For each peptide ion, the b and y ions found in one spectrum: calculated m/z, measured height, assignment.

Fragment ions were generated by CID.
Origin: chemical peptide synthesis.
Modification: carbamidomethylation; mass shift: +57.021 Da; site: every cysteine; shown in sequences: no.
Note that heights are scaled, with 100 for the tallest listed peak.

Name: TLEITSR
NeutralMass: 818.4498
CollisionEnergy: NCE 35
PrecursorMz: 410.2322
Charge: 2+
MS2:
pic 175.119 / 1 y1
pic 215.139 / 34 b2
pic 262.151 / 3 y2
pic 303.166 / 1 y5^2
pic 344.182 / 12 b3
pic 359.708 / 1 y6^2
pic 363.199 / 12 y3
pic 457.266 / 5 b4
pic 476.283 / 21 y4
pic 558.313 / 1 b5
pic 605.325 / 100 y5
pic 645.345 / 1 b6
pic 718.409 / 1 y6
$$$$

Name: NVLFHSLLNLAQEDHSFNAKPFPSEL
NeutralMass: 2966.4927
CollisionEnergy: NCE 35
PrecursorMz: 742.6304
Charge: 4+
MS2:
pic 214.119 / 1 b2
pic 261.145 / 6 y2
pic 306.169 / 2 b5^2
pic 327.203 / 3 b3
pic 348.177 / 2 y3
pic 406.227 / 1 b7^2
pic 409.226 / 1 y7^2
pic 445.229 / 15 y4
pic 458.566 / 1 y12^3
pic 462.769 / 14 b8^2
pic 474.271 / 3 b4
pic 501.766 / 4 y9^2
pic 519.790 / 13 b9^2
pic 576.332 / 41 b10^2
pic 582.609 / 10 y15^3
pic 592.298 / 5 y5
pic 606.288 / 10 y16^3
pic 606.976 / 10 b16^3
pic 611.330 / 33 b5
pic 611.851 / 33 b11^2
pic 618.817 / 16 y11^2
pic 643.983 / 17 y17^3
pic 655.999 / 16 b17^3
pic 675.880 / 23 b12^2
pic 681.997 / 14 y18^3
pic 687.346 / 14 y12^2
pic 689.350 / 34 y6
pic 694.013 / 21 b18^3
pic 698.362 / 29 b6
pic 719.692 / 23 y19^3
pic 757.387 / 7 y20^3
pic 760.390 / 8 b20^3
pic 786.397 / 5 y21^3
pic 797.915 / 4 b14^2
pic 809.381 / 20 y14^2
pic 811.446 / 7 b7
pic 817.445 / 7 y7
pic 832.084 / 5 y22^3
pic 866.444 / 8 b15^2
pic 873.410 / 94 y15^2
pic 881.106 / 12 y23^3
pic 888.483 / 8 y8
pic 909.960 / 100 b16^2
pic 924.530 / 21 b8
pic 951.824 / 7 y25^3
pic 1002.525 / 4 y9
pic 1038.573 / 13 b9
pic 1076.035 / 41 b19^2
pic 1079.034 / 1 y19^2
pic 1135.576 / 4 y20^2
pic 1140.082 / 1 b20^2
pic 1149.594 / 3 y10
pic 1151.657 / 5 b10
pic 1222.694 / 3 b11
pic 1236.626 / 4 y11
pic 1247.622 / 4 y22^2
pic 1321.156 / 1 y23^2
pic 1350.753 / 1 b12
pic 1373.685 / 1 y12
pic 1479.795 / 1 b13
pic 1594.822 / 1 b14
$$$$

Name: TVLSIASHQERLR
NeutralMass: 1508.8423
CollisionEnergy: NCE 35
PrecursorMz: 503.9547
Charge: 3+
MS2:
pic 175.119 / 1 y1
pic 201.123 / 7 b2
pic 287.177 / 1 y4^2
pic 288.203 / 1 y2
pic 314.207 / 1 b3
pic 351.206 / 1 y5^2
pic 401.239 / 1 b4
pic 405.229 / 1 b8^2
pic 419.736 / 1 y6^2
pic 444.304 / 1 y3
pic 463.252 / 2 y7^2
pic 469.259 / 1 b9^2
pic 498.770 / 4 y8^2
pic 514.324 / 1 b5
pic 533.780 / 1 b10^2
pic 555.312 / 5 y9^2
pic 573.347 / 1 y4
pic 585.361 / 1 b6
pic 598.828 / 24 y10^2
pic 655.370 / 100 y11^2
pic 668.373 / 1 b12^2
pic 672.393 / 1 b7
pic 701.405 / 1 y5
pic 704.905 / 1 y12^2
pic 809.452 / 1 b8
pic 838.464 / 1 y6
pic 925.496 / 1 y7
pic 937.510 / 1 b9
pic 1066.553 / 1 b10
pic 1109.617 / 1 y9
$$$$

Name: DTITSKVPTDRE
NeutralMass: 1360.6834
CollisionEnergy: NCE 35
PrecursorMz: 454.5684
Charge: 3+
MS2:
pic 148.060 / 4 y1
pic 152.584 / 1 y2^2
pic 210.098 / 1 y3^2
pic 217.082 / 21 b2
pic 260.622 / 1 y4^2
pic 304.162 / 2 y2
pic 323.674 / 3 b6^2
pic 330.166 / 9 b3
pic 373.208 / 25 b7^2
pic 419.188 / 5 y3
pic 422.730 / 21 y7^2
pic 431.214 / 11 b4
pic 472.258 / 1 b9^2
pic 520.236 / 9 y4
pic 573.312 / 100 y10^2
pic 607.822 / 6 b11^2
pic 617.289 / 63 y5
pic 646.341 / 14 b6
pic 716.357 / 1 y6
pic 745.409 / 24 b7
pic 842.462 / 1 b8
pic 844.452 / 1 y7
pic 1032.532 / 1 y9
pic 1058.536 / 1 b10
$$$$

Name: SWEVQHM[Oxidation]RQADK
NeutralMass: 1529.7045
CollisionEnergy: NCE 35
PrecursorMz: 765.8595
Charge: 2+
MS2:
pic 262.140 / 1 y2
pic 274.119 / 7 b2
pic 333.177 / 1 y3
pic 384.177 / 1 b6^2
pic 403.161 / 9 b3
pic 451.219 / 1 y7^2
pic 461.235 / 2 y4
pic 502.230 / 4 b4
pic 515.248 / 1 y8^2
pic 535.745 / 1 b8^2
pic 564.783 / 10 y9^2
pic 599.775 / 4 b9^2
pic 617.337 / 7 y5
pic 629.304 / 5 y10^2
pic 630.288 / 2 b5
pic 635.293 / 11 b10^2
pic 692.807 / 100 b11^2
pic 722.344 / 3 y11^2
pic 767.347 / 1 b6
pic 901.431 / 9 y7
pic 914.383 / 4 b7
pic 1029.489 / 6 y8
pic 1070.484 / 3 b8
pic 1128.558 / 2 y9
pic 1198.542 / 2 b9
pic 1257.600 / 1 y10
pic 1269.579 / 3 b10
pic 1384.606 / 3 b11
$$$$